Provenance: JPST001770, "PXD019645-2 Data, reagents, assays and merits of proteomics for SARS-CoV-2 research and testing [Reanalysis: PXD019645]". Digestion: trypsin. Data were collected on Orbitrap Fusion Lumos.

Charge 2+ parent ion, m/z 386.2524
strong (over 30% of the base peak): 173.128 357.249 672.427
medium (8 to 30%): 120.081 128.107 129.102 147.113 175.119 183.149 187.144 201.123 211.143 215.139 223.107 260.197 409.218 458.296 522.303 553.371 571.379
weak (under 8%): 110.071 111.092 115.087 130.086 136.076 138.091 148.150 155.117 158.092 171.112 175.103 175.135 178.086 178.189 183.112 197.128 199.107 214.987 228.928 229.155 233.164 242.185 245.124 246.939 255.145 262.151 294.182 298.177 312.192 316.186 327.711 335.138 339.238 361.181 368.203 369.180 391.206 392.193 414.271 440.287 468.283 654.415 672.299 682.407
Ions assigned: 129.10 (y1-18) | 130.09 (y1-17) | 147.11 (y1) | 171.11 (int(TP-28)) | 173.13 (a2) | 183.11 (b2-18) | 183.15 (int(PL-28)) | 187.14 (int(TL-28)) | 197.13 (int(TL-18)) | 199.11 (int(TP)) | 201.12 (b2) | 211.14 (int(PL)) | 215.14 (int(TL)) | 242.19 (y2-18) | 260.20 (y2) | 294.18 (int(LTP-18)) | 298.18 (int(TLT-18)) | 312.19 (int(LTP)) | 316.19 (int(TLT)) | 327.71 (y6-18^2) | 339.24 (y3-18) | 357.25 (y3) | 440.29 (y4-18) | 458.30 (y4) | 553.37 (y5-18) | 571.38 (y5) | 654.42 (y6-18) | 672.43 (y6)
Proposed peptide: VTLTPLK
P(correct): 99%
Alternative assignments: n/a
Modified residues: none | Elemental formula: C36H66N8O10 | Calculated monoisotopic mass: 770.4902 Da | Precursor mass error: +0.1 ppm | Share of listed intensity explained: 67% | Bonds covered: 6 of 6 | Observed mass: 770.490 Da | Order taken from the database: none